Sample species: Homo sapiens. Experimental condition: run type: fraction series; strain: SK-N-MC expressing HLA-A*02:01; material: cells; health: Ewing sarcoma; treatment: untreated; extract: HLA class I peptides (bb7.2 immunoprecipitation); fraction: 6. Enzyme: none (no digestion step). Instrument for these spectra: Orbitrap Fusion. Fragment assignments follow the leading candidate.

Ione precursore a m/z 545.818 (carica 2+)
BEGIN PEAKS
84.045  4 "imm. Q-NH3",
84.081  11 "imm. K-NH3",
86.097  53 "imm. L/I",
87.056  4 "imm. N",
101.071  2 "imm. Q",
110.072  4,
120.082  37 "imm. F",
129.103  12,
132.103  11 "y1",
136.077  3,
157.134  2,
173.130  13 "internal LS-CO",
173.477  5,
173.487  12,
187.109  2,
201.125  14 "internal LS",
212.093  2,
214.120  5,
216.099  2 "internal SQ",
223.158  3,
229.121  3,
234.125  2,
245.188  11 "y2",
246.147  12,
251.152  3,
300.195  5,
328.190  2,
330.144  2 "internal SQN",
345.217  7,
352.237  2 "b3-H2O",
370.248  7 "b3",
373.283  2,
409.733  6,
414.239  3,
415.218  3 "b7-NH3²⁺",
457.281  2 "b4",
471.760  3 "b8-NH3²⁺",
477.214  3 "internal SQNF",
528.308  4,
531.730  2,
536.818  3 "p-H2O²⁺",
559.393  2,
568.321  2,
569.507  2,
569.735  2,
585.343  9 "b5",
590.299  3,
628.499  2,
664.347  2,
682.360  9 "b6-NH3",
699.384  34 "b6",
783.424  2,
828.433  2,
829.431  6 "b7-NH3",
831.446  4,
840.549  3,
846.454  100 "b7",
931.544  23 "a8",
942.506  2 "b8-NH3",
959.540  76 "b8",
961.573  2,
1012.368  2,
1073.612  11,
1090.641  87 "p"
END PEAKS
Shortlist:
1) KQLSQNFLL, secure
PTMs: none; Bond coverage: 6 of 8; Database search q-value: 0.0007; Protein: Dimethyladenosine transferase 1, mitochondrial (TFB1M, Q8WVM0); Species: Homo sapiens; Order not shown by the fragments: K1-L3